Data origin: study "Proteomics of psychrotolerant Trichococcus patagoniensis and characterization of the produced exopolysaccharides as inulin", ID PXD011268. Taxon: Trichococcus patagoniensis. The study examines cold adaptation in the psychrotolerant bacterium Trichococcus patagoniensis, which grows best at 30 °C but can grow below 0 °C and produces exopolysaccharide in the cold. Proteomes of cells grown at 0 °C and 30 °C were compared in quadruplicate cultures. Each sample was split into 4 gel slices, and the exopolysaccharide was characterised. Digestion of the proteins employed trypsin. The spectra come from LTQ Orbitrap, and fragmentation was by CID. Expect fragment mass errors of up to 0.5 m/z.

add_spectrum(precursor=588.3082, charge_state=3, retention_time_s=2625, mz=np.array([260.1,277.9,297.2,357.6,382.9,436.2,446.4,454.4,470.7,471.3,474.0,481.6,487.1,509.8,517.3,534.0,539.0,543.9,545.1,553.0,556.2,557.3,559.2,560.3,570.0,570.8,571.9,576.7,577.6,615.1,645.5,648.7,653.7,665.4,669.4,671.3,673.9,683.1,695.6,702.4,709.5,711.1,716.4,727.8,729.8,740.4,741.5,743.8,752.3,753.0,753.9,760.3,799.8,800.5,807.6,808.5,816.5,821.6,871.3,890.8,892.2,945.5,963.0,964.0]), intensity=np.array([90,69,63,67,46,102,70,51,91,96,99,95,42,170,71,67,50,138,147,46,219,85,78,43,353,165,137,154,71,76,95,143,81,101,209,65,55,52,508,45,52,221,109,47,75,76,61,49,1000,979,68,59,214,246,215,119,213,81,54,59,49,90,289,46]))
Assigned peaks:
556.2 → y_5
669.4 → y_6
800.5 → y_7
436.2 → y_8++
509.8 → y_9++
695.6 → y_13++
752.3 → y_14++
816.5 → y_15++
260.1 → b_2
892.2 → b_8
799.8 → b_15-H2O++
557.3 → y_5 13C
Peptide matches:
1. MQNGGWAFAMIPAIKK (confidence 99%)
Modifications: none
Monoisotopic mass: 1761.9059 Da
Intensity explained: 35%
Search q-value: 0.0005
Protein match: PTS system IID component (Man family) (C8U37_10883, A0A2T5IL09)
Location: 36-51
Observed mass: 1761.903 Da